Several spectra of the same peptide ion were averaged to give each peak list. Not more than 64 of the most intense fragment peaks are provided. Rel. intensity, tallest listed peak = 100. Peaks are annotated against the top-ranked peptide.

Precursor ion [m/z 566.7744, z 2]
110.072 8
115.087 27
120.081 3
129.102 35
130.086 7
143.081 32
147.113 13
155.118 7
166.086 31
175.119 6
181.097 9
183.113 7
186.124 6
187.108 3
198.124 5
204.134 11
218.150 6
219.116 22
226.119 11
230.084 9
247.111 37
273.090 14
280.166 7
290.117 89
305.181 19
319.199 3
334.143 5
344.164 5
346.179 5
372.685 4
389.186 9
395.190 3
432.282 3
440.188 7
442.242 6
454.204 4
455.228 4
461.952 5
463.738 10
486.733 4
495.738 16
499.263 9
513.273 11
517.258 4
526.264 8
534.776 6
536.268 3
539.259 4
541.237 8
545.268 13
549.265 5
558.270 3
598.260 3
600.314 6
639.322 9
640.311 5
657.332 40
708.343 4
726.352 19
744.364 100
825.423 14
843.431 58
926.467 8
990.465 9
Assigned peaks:
  147.113 y1+
  204.134 y2+
  305.181 y3+
  442.242 y4+
  499.263 y5+
  600.314 y6+
  657.332 y7+
  744.364 y8+
  372.685 y8++
  843.431 y9+
  990.465 y10+
  495.738 y10++
  143.081 b1+
  290.117 b2+
  389.186 b3+
  129.102 y1-H2O+
  130.086 y1-NH3+
  186.124 y2-H2O+
  187.108 y2-NH3+
  639.322 y7-H2O+
  640.311 y7-NH3+
  726.352 y8-H2O+
  825.423 y9-H2O+
  926.467 y10-CH4SO+
  463.738 y10-CH4SO++
  486.733 y10-H2O++
  226.119 b2-CH4SO+
  115.087 a1+
  534.776 p-CH4SO++
  219.116 internal M[+15.9949]V-CO
  247.111 internal M[+15.9949]V
  334.143 internal M[+15.9949]VS
  110.072 imm H
Top candidate: [+43.0058]-VM[+15.9949]VSGTGHTGK
Confidence: high
Chemical formula: C45H77N15O17S
Matched intensity: 76%
Cleavages seen: 10 of 10
Source protein: Putative selenoprotein YdfZ (ydfZ, P64463)
Protein positions: 17-27
Species: Escherichia coli

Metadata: Sample organism: Escherichia coli. The data were collected using HCD fragmentation.